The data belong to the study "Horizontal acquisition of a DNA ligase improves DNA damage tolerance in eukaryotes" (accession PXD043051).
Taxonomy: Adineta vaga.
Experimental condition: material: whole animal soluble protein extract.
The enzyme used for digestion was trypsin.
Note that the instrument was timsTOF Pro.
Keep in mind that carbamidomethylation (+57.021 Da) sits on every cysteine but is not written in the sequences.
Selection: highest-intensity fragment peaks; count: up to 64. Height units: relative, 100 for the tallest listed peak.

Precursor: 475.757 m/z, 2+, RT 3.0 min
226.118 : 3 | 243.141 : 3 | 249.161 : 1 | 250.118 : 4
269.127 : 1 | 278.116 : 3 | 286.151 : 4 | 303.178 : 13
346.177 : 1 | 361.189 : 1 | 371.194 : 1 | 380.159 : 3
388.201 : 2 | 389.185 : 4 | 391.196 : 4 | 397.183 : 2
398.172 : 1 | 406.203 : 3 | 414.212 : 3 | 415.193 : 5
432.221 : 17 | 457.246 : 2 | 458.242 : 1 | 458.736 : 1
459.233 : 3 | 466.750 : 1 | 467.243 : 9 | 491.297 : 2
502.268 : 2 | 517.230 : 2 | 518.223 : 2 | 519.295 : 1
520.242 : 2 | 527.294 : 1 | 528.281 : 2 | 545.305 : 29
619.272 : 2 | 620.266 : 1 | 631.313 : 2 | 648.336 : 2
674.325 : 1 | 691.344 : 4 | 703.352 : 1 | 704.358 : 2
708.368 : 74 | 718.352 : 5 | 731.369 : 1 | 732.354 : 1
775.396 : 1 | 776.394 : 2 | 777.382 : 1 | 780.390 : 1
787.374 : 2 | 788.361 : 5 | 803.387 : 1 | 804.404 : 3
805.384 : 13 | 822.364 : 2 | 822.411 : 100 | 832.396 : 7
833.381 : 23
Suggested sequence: KNYIEQR - 80%; else KNYLEQR - 20%
These differ only by I and L, which have the same mass.
Neutral mass: 949.499 Da
Ion assignments for the first candidate: b2-NH3 (226.118); internal-NY-CO (250.118); internal-NY (278.116); y2-NH3 (286.151); y2 (303.178); y5-NH3²⁺ (346.177); internal-IEQ (371.194); b3-H2O (388.201); b3-NH3 (389.185); internal-NYI (391.196); y3-H2O (414.212); y3-NH3 (415.193); y3 (432.221); parent-H2O²⁺ (466.750); parent-NH3²⁺ (467.243); a4 (491.297); b4-NH3 (502.268); b4 (519.295); internal-NYIE (520.242); y4-H2O (527.294); y4-NH3 (528.281); y4 (545.305); b5-NH3 (631.313); b5 (648.336); y5-NH3 (691.344); y5 (708.368); b6 (776.394); y6-H2O (804.404); y6-NH3 (805.384); y6 (822.411)